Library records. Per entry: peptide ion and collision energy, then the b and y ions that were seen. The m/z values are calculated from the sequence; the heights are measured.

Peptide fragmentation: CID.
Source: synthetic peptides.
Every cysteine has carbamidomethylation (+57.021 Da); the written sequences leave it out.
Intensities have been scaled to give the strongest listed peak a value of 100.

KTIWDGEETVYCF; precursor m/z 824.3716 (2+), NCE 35
230.1499  1 b2; 326.1169  27 y2; 343.2340  2 b3; 351.1845  1 b6^2; 480.2271  1 b8^2; 489.1802  43 y3; 529.3133  4 b4; 580.2852  1 b10^2; 588.2487  4 y4; 644.3402  11 b5;
661.8168  5 b11^2; 689.2963  7 y5; 701.3617  2 b6; 741.8321  35 b12^2; 830.4043  1 b7; 947.3815  1 y7; 959.4469  12 b8; 1004.4030  7 y8; 1060.4945  11 b9; 1119.4299  6 y9;
1159.5630  100 b10; 1305.5093  7 y10; 1322.6263  63 b11; 1418.5933  1 y11; 1482.6570  1 b12; 1519.6410  1 y12

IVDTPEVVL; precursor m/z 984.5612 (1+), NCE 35
328.1867  1 b3; 330.2387  1 y3; 429.2344  3 b4; 459.2813  1 y4; 526.2871  5 b5; 556.3341  43 y5; 655.3297  11 b6; 657.3818  7 y6; 754.3981  80 b7; 772.4087  6 y7;
853.4666  100 b8; 871.4771  8 y8

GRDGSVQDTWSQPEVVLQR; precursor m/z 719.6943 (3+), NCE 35
214.1299  1 b2; 258.1686  1 y4^2; 303.1775  4 y2; 329.1568  2 b3; 350.6723  2 b7^2; 372.2242  1 y6^2; 386.1783  1 b4; 408.1858  1 b8^2; 416.2616  18 y3; 420.7505  48 y7^2;
458.7096  4 b9^2; 473.2103  2 b5; 484.7798  4 y8^2; 515.3300  19 y4; 528.2958  6 y9^2; 551.7493  11 b10^2; 572.2787  2 b6; 595.2653  10 b11^2; 614.3984  17 y5; 621.3355  5 y10^2;
659.2946  49 b12^2; 671.8593  4 y11^2; 700.3373  5 b7; 707.8209  11 b13^2; 743.4410  4 y6; 772.3422  3 b14^2; 815.3642  4 b8; 821.8764  13 b15^2; 840.4938  100 y7; 842.9363  12 y14^2;
871.4106  14 b16^2; 914.9630  4 y16^2; 916.4119  6 b9; 927.9527  5 b17^2; 968.5524  14 y8; 991.9819  6 b18^2; 1055.5844  17 y9; 1102.4912  10 b10; 1189.5232  6 b11; 1241.6637  1 y10;
1317.5818  15 b12

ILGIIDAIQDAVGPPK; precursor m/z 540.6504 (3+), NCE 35
171.1128  1 y3^2; 227.1754  13 b2; 244.1656  13 y2; 249.1577  5 y5^2; 284.1969  8 b3; 341.2183  100 y3; 342.1898  26 y7^2; 397.2809  30 b4; 398.2398  77 y4; 406.2191  41 y8^2;
462.7611  33 y9^2; 497.3082  85 y5; 498.2797  35 y10^2; 510.3650  54 b5; 555.7931  3 y11^2; 568.3453  16 y6; 612.3351  63 y12^2; 625.3920  14 b6; 668.8772  5 y13^2; 683.3723  34 y7;
696.4291  56 b7; 697.3879  88 y14^2; 753.9299  22 y15^2; 809.5131  20 b8; 811.4308  45 y8; 924.5149  3 y9; 937.5717  5 b9; 995.5520  3 y10; 1052.5986  8 b10; 1123.6357  16 b11;
1223.6631  1 y12; 1279.7256  1 b13

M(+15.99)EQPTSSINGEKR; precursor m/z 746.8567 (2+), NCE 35
277.0853  7 b2; 303.2139  13 y2; 402.2221  1 y7^2; 405.1439  27 b3; 432.2565  1 y3; 445.7382  1 y8^2; 489.2780  4 y4; 496.2620  1 y9^2; 502.1966  1 b4; 544.7884  8 y10^2;
603.2443  14 b5; 603.3209  14 y5; 608.8177  13 y11^2; 659.8008  1 b12^2; 673.3389  3 y12^2; 690.2763  4 b6; 777.3083  1 b7; 803.4370  9 y7; 890.3924  14 b8; 890.4690  14 y8;
991.5167  4 y9; 1004.4354  2 b9; 1061.4568  1 b10; 1088.5695  100 y10; 1190.4994  4 b11; 1216.6281  4 y11; 1318.5944  3 b12; 1345.6707  1 y12

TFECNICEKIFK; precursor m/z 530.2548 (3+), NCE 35
204.1363  1 y3^2; 249.1234  13 b2; 268.1837  1 y4^2; 294.1812  1 y2; 332.7050  1 y5^2; 378.1660  2 b3; 407.2653  1 y3; 412.7204  2 y6^2; 535.3602  1 y4; 538.1966  1 b4;
591.7495  1 b9^2; 606.2992  13 y9^2; 648.2916  1 b10^2; 652.2396  1 b5; 664.4028  1 y5; 670.8205  100 y10^2; 721.8258  1 b11^2; 744.3547  17 y11^2; 765.3236  1 b6; 824.4335  2 y6;
925.3542  1 b7; 937.5176  1 y7; 1051.5604  1 y8; 1054.3969  1 b8; 1182.4918  1 b9; 1211.5912  1 y9; 1295.5759  1 b10